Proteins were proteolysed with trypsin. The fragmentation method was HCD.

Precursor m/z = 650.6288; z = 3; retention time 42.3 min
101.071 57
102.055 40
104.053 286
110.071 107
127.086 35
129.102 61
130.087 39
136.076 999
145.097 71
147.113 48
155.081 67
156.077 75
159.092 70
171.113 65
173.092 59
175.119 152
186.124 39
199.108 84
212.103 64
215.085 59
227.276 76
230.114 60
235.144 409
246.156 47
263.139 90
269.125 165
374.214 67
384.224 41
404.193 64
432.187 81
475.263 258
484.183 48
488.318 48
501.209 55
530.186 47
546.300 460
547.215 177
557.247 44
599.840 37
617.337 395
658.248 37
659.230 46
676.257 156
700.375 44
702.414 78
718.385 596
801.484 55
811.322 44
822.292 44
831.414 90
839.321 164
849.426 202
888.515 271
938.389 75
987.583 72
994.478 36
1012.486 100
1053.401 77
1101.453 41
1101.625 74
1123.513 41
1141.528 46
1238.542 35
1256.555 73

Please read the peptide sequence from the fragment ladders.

Converting the precursor at m/z 650.6288 (3+) to neutral mass gives 1948.865 Da.

Reading from the C-terminal end, the y series starts at water plus a proton (19.018):
y1 175.119: +156.101 = R
y2 246.156: +71.037 = A
y3 374.214: +128.058 = Q
y4 475.263: +101.049 = T
y5 546.300: +71.037 = A
y6 617.337: +71.037 = A
y7 718.385: +101.048 = T
y8 849.426: +131.041 = M
y9 1012.486: +163.060 = Y
y10 1141.528: +129.042 = E
y11 1256.555: +115.027 = D
Remaining mass between the last y ion and MH+: 693.32 = a gap, left open

The b ladder begins at 1.007 (a proton) and is read from the N-terminus:
b2 263.139: +262.132 = possibly V + Y (order not shown)
b? 938.389: +675.250 = a gap, left open
b? 1101.453: +163.064 = Y

Joining the ladders at b 263.139 and y 1256.555: 431.19 = a gap, left open

Reading, N- to C-terminus: [gap 262.132][gap 431.19]DEYMTAATQAR (unresolved stretches are given as masses).

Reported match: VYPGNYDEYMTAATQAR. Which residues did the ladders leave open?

Gap 262.132 -> VY (262.132)
Gap 431.19 -> PGNY (431.180)
Its calculated mass is 1948.863 Da, and the precursor gives 1948.865.

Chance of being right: 99%
Annotation:
imm. Q 101.071
imm. E 102.055
imm. M 104.053
int PG-CO 127.086
imm. Y 136.076
int TA-CO 145.097
int PG 155.081
int TA 173.092
y1 175.119
int TQ-H2O 212.103
int TQ 230.114
a2 235.144
y2 246.156
b2 263.139
int PGN 269.125
y3 374.214
int YPGN 432.187
y4 475.263
y5 546.300
int PGNYD 547.215
y6 617.337
int PGNYDE 676.257
y7-H2O 700.375
y7 718.385
y8-H2O 831.414
y8 849.426
b8 938.389
y9-H2O 994.478
y9 1012.486
b9 1101.453
y10-H2O 1123.513
y10 1141.528
y11-H2O 1238.542
y11 1256.555